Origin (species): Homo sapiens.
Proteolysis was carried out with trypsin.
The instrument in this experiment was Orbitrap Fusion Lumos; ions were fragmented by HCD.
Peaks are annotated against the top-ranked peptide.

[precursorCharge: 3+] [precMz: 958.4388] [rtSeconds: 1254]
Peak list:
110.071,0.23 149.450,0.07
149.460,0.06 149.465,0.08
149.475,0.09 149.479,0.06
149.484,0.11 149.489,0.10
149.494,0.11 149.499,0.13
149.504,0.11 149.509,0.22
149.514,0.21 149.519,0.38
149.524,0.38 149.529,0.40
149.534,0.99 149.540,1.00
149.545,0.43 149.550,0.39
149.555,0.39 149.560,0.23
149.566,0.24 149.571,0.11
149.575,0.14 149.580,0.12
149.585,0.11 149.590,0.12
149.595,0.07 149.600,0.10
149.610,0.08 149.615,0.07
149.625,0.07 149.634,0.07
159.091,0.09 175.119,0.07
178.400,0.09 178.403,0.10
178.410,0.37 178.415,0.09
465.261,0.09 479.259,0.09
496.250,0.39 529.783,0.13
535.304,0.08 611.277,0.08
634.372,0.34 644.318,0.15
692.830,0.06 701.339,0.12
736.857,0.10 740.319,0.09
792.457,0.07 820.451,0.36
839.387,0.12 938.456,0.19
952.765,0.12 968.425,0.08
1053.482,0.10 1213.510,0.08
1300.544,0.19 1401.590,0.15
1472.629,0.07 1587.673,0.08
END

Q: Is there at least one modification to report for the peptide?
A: Modified: yes (a TMTpro tag on the N-terminus and carbamidomethylation on C13).

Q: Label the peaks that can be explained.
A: 175.119 -> y1 | 496.250 -> y4 | 611.277 -> y5 | 740.319 -> y6 | 839.387 -> y7 | 938.456 -> y8 | 1053.482 -> y9 | 1213.510 -> y10 | 1300.544 -> y11 | 1401.590 -> y12 | 1472.629 -> y13 | 535.304 -> b2 | 634.372 -> b3 | 820.451 -> b4 | 479.259 -> b5(2+) | 529.783 -> b6(2+) | 644.318 -> b8(2+) | 701.339 -> b9(2+) | 736.857 -> b10(2+) | 968.425 -> b14(2+) | 692.830 -> b9-NH3(2+) | 792.457 -> a4 | 952.765 -> prec-NH3(3+) | 110.071 -> H immonium | 159.091 -> W immonium

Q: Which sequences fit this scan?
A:
* (+304.21)-ETVWHTNDNATSC(+57.02)DVVEDTGYR - very strong, 99%

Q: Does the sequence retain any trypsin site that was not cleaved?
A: No missed sites.

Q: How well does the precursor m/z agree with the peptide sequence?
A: Theoretical m/z 958.4371; mass error +1.8 ppm.